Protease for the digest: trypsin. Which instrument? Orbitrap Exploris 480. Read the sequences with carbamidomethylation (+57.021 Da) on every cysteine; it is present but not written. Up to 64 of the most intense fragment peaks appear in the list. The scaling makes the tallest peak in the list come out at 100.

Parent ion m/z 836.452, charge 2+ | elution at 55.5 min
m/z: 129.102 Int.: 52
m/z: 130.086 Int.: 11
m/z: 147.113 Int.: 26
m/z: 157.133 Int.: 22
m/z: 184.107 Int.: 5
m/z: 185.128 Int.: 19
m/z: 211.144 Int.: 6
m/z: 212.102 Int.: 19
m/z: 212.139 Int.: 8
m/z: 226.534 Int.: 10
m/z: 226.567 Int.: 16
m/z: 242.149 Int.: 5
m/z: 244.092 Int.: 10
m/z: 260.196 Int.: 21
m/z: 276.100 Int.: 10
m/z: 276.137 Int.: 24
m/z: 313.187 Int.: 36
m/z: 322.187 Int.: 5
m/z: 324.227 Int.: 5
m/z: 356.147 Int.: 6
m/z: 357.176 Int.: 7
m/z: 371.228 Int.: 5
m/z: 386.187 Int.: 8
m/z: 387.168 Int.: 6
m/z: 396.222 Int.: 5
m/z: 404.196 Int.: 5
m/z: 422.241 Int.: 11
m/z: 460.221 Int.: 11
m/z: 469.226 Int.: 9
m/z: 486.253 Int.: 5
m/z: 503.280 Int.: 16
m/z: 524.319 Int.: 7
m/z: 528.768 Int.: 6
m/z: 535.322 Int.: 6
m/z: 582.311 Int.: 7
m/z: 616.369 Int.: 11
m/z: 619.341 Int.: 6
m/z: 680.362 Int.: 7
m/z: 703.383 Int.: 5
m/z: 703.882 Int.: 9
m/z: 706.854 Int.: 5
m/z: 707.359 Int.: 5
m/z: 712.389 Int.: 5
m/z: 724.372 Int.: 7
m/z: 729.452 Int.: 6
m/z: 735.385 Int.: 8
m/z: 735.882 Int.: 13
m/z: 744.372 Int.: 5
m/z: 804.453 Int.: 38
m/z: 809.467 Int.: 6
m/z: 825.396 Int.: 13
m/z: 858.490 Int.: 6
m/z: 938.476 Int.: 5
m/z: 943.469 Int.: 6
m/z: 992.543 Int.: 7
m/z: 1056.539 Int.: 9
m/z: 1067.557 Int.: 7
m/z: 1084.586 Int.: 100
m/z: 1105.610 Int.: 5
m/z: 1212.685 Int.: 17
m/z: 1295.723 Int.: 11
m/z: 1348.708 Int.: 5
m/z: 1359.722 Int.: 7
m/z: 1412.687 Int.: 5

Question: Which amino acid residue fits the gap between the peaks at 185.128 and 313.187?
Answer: Here the gap is 128.059, a match for glutamine (Q) with its residue mass of 128.059.

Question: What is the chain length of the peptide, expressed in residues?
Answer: Residues: 14.

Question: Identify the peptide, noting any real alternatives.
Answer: ALQM[Oxidation]KPEEIINEIK [99%]

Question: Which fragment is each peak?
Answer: 129.102 -> y1-H2O; 130.086 -> y1-NH3; 147.113 -> y1; 157.133 -> a2; 185.128 -> b2; 242.149 -> internal-LQ; 244.092 -> internal-NE; 260.196 -> y2; 276.100 -> internal-QM[Oxidation]; 276.137 -> internal-M[Oxidation]K; 313.187 -> b3; 356.147 -> internal-PEE; 357.176 -> internal-INE; 371.228 -> y3-H2O; 396.222 -> b4-CH4SO; 404.196 -> internal-QM[Oxidation]K; 460.221 -> b4; 469.226 -> internal-PEEI; 486.253 -> y4-NH3; 503.280 -> y4; 524.319 -> b5-CH4SO; 528.768 -> b9^2; 582.311 -> internal-PEEII; 616.369 -> y5; 680.362 -> y11^2; 706.854 -> b12^2; 707.359 -> b12^2+i; 729.452 -> y6; 735.385 -> y12-H2O^2; 735.882 -> y12-NH3^2; 804.453 -> p-CH4SO^2; 858.490 -> y7; 992.543 -> b9-CH4SO; 1056.539 -> b9; 1067.557 -> y9-NH3; 1084.586 -> y9; 1212.685 -> y10; 1295.723 -> y11-CH4SO; 1348.708 -> b12-CH4SO; 1359.722 -> y11

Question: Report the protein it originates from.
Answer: NADH:ubiquinone oxidoreductase, NADH-binding (51 kD) subunit (Ferpe_1116, H9UCH4), residues 137 to 150.

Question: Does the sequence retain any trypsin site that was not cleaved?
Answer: None were missed.

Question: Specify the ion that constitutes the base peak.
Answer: It is y9 at m/z 1084.586: the last 9 residues (PEEIINEIK), charge 1+.

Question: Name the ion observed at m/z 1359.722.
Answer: For m/z 1359.722, the assignment is y11: the last 11 residues (MKPEEIINEIK), charge 1+.